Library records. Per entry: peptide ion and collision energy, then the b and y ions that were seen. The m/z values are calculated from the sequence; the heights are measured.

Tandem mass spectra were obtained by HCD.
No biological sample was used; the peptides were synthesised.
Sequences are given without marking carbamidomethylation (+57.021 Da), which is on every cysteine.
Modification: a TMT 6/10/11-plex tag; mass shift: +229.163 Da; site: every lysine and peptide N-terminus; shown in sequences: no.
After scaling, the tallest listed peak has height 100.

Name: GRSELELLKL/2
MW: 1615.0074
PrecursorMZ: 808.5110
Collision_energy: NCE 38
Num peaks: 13
443.293 27 b2
489.360 49 y2
602.444 30 y3
659.367 31 b4
715.528 34 y4
742.964 100 b9++
844.570 13 y5
901.494 45 b6
957.655 21 y6
1014.578 13 b7
1086.697 8 y7
1127.662 26 b8
1173.729 23 y8

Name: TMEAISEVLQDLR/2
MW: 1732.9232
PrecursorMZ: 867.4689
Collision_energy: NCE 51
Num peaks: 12
175.119 85 y1
288.203 100 y2
331.218 44 b1
403.230 2 y3
462.258 25 b2
531.289 1 y4
591.301 69 b3
662.338 52 b4
743.441 2 y6
775.422 15 b5
862.454 9 b6
991.497 4 b7

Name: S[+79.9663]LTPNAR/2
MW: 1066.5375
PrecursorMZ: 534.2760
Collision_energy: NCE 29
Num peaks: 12
175.119 35 y1
229.130 7 y4++
246.156 8 y2
360.199 1 y3
397.169 32 b1
457.252 100 y4
510.253 4 b2
558.299 20 y5
611.300 13 b3
671.383 25 y6
822.396 5 b5
893.433 6 b6

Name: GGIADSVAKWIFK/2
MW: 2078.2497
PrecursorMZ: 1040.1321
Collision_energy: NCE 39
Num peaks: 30
287.192 12 b1
344.213 22 b2
376.276 74 y1
457.297 35 b3
523.344 63 y2
528.334 19 b4
625.905 12 y6++
629.382 34 b9++
636.428 31 y3
643.361 100 b5
675.439 6 y7++
718.955 60 y8++
722.422 38 b10++
730.393 23 b6
776.469 7 y9++
778.964 28 b11++
811.987 8 y10++
822.508 37 y4
829.462 21 b7
852.498 13 b12++
897.040 3 y12++
900.499 21 b8
1179.765 11 y5
1250.802 13 y6
1257.757 26 b9
1349.871 3 y7
1436.903 15 y8
1443.836 12 b10
1556.920 5 b11
1703.989 3 b12